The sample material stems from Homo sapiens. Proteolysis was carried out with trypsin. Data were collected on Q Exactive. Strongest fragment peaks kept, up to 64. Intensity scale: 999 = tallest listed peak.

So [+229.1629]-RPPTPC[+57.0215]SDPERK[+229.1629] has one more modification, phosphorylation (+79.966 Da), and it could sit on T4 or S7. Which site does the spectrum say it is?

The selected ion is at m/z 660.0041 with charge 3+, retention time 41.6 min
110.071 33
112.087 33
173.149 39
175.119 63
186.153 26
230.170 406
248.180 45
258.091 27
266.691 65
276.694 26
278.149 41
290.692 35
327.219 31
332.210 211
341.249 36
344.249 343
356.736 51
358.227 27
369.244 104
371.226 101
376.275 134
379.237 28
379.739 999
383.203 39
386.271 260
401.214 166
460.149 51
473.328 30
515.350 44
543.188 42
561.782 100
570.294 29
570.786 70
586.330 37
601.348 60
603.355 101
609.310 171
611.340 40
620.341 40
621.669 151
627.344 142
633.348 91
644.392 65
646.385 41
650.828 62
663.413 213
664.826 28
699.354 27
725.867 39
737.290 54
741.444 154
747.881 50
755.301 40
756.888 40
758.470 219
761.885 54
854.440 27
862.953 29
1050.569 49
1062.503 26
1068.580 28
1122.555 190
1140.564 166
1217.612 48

The location is T4: [+229.1629]-RPPT[+79.9663]PC[+57.0215]SDPERK[+229.1629]. The modification must be on T4, not on S7, to fit y8++ at 609.310 and y8 at 1217.612.

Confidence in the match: confident, 99%
Fragment ions:
112.087  immonium R-NH3
230.170  intact tag
258.091  PC[+57.0215] internal
266.691  y2++
290.692  b3++
332.210  b4-H3PO4++
371.226  y4-NH3++
376.275  y1
379.739  y4++
383.203  PER internal
386.271  b1
460.149  PC[+57.0215]SD internal
515.350  y2-NH3
561.782  b8-H3PO4++
609.310  y8++
627.344  p-H3PO4+++
644.392  y3-NH3
650.828  y9-H3PO4++
663.413  b4-H3PO4
699.354  y10-H3PO4++
741.444  y4-NH3
747.881  y11-H3PO4++
758.470  y4
1122.555  b8-H3PO4
1217.612  y8